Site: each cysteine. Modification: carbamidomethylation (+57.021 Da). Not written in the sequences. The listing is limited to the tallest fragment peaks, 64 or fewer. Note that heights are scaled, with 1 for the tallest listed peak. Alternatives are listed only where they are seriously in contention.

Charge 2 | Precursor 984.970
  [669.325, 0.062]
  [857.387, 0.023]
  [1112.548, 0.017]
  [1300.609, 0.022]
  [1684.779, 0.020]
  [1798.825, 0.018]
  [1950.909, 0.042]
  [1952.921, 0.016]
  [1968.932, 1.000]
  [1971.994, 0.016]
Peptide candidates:
* AVNHGTYQQIGMPFYDK, probability 90%
Modifications: none
Share of listed intensity explained: 94%
Bonds covered: 4 of 16
From protein: T9SS C-terminal target domain-containing protein (D1632_04700, A0A3M7LCL1)
Protein's organism: Chryseobacterium nematophagum
Marked peaks:
669.325 → y5
857.387 → y7
1684.779 → y14
1798.825 → y15
1112.548 → b10
1300.609 → b12
1968.932 → p

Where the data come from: Species of origin: Chryseobacterium nematophagum. Sample details: material: culture supernatant (secreted proteins); genotype: wild type; time: overnight culture; extract: TCA precipitation. Protein cleavage by trypsin. The measurements were made on timsTOF HT.